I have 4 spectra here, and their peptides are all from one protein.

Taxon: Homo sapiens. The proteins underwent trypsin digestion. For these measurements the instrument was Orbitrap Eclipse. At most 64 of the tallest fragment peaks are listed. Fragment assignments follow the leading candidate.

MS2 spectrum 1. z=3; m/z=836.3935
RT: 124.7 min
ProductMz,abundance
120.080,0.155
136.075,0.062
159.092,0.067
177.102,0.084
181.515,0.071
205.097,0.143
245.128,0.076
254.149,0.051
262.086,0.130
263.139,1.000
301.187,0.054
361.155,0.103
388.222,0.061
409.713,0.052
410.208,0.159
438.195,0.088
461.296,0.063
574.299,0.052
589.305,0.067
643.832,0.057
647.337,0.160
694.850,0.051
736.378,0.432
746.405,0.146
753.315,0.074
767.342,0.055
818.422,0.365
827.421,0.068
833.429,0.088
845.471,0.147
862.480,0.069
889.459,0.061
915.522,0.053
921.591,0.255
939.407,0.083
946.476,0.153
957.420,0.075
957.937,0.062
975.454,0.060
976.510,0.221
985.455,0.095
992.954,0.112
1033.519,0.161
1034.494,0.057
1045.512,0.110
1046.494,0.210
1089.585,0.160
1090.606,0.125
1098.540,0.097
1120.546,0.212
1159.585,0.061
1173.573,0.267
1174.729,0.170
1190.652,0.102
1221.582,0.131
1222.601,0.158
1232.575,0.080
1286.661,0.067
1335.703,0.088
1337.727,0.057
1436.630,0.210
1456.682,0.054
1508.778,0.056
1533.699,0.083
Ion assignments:
- 120.080: F immonium
- 136.075: Y immonium
- 159.092: W immonium
- 245.128: y2-H2O
- 262.086: b2
- 263.139: y2
- 361.155: b3
- 410.208: y3
- 736.378: y13(2+)
- 753.315: b6
- 767.342: b12(2+)
- 939.407: b7
- 957.420: b16(2+)
- 992.954: b17(2+)
- 1436.630: b11
- 1533.699: b12
Interpretation: NM(+15.99)VTQYWPDREPPPGEAIFPF (prob. 99%)

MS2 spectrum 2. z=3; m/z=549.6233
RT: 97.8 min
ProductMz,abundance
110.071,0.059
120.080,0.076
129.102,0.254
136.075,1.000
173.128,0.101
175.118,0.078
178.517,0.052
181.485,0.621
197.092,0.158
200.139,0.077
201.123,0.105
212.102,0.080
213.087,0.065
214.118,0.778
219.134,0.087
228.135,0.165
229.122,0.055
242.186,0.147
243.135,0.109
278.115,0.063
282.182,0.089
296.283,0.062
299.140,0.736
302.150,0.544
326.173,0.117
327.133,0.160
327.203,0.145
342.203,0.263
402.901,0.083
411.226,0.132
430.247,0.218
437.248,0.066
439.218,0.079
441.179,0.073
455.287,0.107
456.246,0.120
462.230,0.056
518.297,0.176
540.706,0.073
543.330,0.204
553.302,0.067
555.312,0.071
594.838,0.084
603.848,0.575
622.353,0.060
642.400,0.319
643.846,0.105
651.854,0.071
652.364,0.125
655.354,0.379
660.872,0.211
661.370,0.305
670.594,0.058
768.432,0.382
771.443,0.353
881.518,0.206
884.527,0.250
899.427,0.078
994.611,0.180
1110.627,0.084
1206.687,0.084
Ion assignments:
- 110.071: H immonium
- 136.075: Y immonium
- 175.118: y1
- 299.140: a2
- 326.173: int. PDL
- 327.133: b2
- 342.203: int. DLL
- 402.901: y10(3+)
- 441.179: b3
- 455.287: int. DLLL
- 518.297: y4
- 555.312: y9(2+)
- 594.838: y10-H2O(2+)
- 603.848: y10(2+)
- 651.854: y11-H2O(2+)
- 652.364: y11-NH3(2+)
- 655.354: y5
- 660.872: y11(2+)
- 661.370: y11(2+) isotope
- 768.432: y6
- 881.518: y7
- 994.611: y8
- 1206.687: y10
Interpretation: YYNPDLLLHTLER (prob. 99%)

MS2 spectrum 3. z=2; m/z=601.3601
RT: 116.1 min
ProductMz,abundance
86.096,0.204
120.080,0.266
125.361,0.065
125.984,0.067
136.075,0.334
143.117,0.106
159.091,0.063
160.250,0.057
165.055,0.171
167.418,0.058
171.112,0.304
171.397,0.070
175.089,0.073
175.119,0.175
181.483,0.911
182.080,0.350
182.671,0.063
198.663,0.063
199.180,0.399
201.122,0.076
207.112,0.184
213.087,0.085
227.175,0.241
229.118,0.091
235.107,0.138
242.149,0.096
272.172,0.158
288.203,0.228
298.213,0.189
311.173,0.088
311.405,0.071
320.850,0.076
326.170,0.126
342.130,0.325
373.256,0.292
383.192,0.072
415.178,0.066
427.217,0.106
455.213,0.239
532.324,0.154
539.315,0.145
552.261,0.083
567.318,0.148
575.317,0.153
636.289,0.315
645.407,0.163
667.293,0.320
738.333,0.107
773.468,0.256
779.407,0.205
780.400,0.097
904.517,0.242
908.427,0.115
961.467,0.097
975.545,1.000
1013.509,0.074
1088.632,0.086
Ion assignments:
- 86.096: L/I immonium
- 120.080: F immonium
- 175.119: y1
- 199.180: a2
- 227.175: b2
- 272.172: y2
- 298.213: b3
- 532.324: y4
- 645.407: y5
- 773.468: y6
- 904.517: y7
- 975.545: y8
- 1088.632: y9
Interpretation: IIAMQIFLPR (prob. 99%)

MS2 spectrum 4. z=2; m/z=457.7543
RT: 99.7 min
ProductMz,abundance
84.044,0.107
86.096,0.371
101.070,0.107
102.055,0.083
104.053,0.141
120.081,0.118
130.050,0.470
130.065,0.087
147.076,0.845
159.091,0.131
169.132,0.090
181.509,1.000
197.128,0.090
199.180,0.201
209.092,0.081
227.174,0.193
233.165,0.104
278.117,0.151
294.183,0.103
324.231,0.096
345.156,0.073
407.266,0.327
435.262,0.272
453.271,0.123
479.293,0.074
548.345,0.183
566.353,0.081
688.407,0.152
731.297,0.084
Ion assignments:
- 84.044: E-H2O immonium
- 86.096: L/I immonium
- 101.070: Q immonium
- 102.055: a1
- 104.053: M immonium
- 130.050: y1-NH3
- 147.076: y1
- 199.180: int. LI-CO
- 209.092: b2-H2O
- 227.174: int. LI
- 278.117: y2
- 435.262: b4-H2O
- 453.271: b4
- 548.345: b5-H2O
- 566.353: b5
- 688.407: y6
Interpretation: EPLIIAMQ (prob. 99%)

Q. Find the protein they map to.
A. Importin-8 (IPO8, O15397).

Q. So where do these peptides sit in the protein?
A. NMVTQYWPDREPPPGEAIFPF (62-82), EPLIIAMQ (169-176), IIAMQIFLPR (172-181), YYNPDLLLHTLER (791-803).

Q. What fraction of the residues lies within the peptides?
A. Coverage by residue: 47 of 1037 (5%).